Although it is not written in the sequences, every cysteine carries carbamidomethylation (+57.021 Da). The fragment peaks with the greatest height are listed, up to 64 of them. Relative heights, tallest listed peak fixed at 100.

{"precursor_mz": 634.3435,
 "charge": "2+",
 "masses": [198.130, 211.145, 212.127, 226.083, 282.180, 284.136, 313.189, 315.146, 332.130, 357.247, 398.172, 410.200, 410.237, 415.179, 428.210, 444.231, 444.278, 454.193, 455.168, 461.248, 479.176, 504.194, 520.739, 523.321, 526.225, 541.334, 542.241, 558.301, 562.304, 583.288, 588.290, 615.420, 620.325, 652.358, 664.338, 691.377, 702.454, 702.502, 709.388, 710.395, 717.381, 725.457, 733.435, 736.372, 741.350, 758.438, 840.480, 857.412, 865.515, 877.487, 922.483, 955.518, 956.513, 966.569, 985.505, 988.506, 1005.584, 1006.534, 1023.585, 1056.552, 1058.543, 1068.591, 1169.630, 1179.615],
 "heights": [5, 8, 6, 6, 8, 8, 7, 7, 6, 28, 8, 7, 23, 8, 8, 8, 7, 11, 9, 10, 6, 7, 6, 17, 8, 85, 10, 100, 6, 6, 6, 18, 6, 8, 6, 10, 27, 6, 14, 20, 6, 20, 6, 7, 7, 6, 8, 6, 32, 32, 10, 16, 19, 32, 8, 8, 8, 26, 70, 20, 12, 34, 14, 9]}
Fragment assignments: 357.247: y3 | 444.278: y4 | 541.334: y5 | 725.457: y7 | 840.480: y8 | 955.518: y9 | 1068.591: y10 | 313.189: b3 | 428.210: b4 | 523.321: y5-H2O | 1179.615: y11-NH3 | 410.200: b4-H2O | 526.225: b5-NH3 | 282.180: ALP internal | 415.179: LDDA internal | 956.513: y9 M+1
Sequence: AQLDDALPSPLK
P(correct): 0.99
Modified residues: none
Formula: C56H94N14O19
Monoisotopic mass: 1266.6820 Da
Error: -7.5 ppm
Share of listed intensity explained: 30%
Bonds covered: 7 of 11
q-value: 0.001
Taxon: Mus musculus
Precursor neutral mass: 1266.672 Da
Residues whose order the peaks leave open: A1-Q2, A6-L7, P10-K12

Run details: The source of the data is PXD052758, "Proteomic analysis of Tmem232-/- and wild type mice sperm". Organism of origin: Mus musculus. The sample: material: sperm from caudal epididymis; time: 8 weeks old; multiplexed genotypes: Tmem232 knockout and wild type. Proteolysis was carried out with trypsin. Which instrument? timsTOF Pro. Multiply charged fragments may be listed at their singly charged m/z, since the data were charge-deconvoluted.